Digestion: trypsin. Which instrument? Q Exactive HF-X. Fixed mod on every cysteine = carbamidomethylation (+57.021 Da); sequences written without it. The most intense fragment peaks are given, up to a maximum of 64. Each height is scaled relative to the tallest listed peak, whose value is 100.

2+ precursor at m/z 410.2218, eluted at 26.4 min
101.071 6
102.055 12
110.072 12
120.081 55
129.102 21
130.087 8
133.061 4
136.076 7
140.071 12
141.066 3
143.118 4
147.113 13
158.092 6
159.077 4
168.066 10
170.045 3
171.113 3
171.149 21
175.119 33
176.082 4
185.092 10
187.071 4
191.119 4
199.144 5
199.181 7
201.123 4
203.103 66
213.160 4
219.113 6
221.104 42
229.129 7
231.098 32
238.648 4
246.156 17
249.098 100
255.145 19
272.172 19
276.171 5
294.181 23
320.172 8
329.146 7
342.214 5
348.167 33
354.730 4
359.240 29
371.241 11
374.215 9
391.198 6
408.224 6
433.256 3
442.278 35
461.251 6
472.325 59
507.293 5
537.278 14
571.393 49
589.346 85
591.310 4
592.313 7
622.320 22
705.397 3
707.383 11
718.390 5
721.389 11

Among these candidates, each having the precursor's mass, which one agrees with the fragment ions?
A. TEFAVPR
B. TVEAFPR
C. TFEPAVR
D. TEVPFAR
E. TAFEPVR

The answer is A.

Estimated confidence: 99%
Marked peaks:
589.346	y5
203.103	a2
120.081	imm F
442.278	y4
175.119	y1
231.098	b2
255.145	y2-NH3
272.172	y2
102.055	imm E
371.241	y3
158.092	y1-NH3
718.390	y6